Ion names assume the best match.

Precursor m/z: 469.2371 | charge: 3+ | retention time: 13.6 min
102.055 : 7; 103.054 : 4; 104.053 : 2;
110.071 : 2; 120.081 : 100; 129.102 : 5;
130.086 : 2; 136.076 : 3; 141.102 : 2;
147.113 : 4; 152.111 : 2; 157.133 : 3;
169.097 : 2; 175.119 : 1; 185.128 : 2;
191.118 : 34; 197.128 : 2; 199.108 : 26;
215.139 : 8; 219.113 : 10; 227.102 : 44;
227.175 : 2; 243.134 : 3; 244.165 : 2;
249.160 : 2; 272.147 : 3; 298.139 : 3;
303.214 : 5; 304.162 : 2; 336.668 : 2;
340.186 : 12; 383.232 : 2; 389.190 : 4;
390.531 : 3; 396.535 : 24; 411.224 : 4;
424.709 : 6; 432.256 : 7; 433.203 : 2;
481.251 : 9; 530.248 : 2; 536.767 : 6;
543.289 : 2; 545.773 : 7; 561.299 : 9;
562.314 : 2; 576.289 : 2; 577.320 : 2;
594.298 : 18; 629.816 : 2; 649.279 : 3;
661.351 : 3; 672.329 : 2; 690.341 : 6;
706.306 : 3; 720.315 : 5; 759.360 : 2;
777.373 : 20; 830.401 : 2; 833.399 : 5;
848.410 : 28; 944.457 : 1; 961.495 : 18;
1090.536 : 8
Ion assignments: 147.113 is y1 +K; 303.214 is y2 +R; 152.111 is y2^2+; 432.256 is y3 +E; 561.299 is y4 +E; 690.341 is y5 +E; 777.373 is y6 +S; 389.190 is y6^2+; 848.410 is y7 +A; 424.709 is y7^2+; 961.495 is y8 +I; 481.251 is y8^2+; 1090.536 is y9 +E; 545.773 is y9^2+; 594.298 is y10^2+ +P; 396.535 is y10^3+; 629.816 is y11^2+ +A; 219.113 is b2 +FA; 129.102 is y1-18; 130.086 is y1-17; 543.289 is y4-18; 272.147 is y4-18^2+; 672.329 is y5-18; 336.668 is y5-18^2+; 759.360 is y6-18; 830.401 is y7-18; 536.767 is y9-18^2+; 191.118 is a2; 141.102 is internal AP-28; 157.133 is internal IA-28; 169.097 is internal AP; 185.128 is internal IA; 199.108 is internal PE-28; 215.139 is internal EI-28; 227.102 is internal PE; 243.134 is internal EI; 298.139 is internal APE; 340.186 is internal PEI; 411.224 is internal APEI; 102.055 is imm. E; 120.081 is imm. F
Candidate: FAPEIASEEERK
Certainty: 0.99
Mods: none
Chemical formula: C61H96N16O22
Theoretical neutral mass: 1404.6885 Da
From protein: Ribosyldihydronicotinamide dehydrogenase [quinone] (NQO2, P16083)
Taxon: Homo sapiens
Measured neutral mass: 1404.689 Da
Order not fixed by the main ion series: none

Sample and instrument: The sample comes from Homo sapiens. Conditions of this sample: method: Q Exactive, LC-MS/MS. Peptides were fragmented with HCD.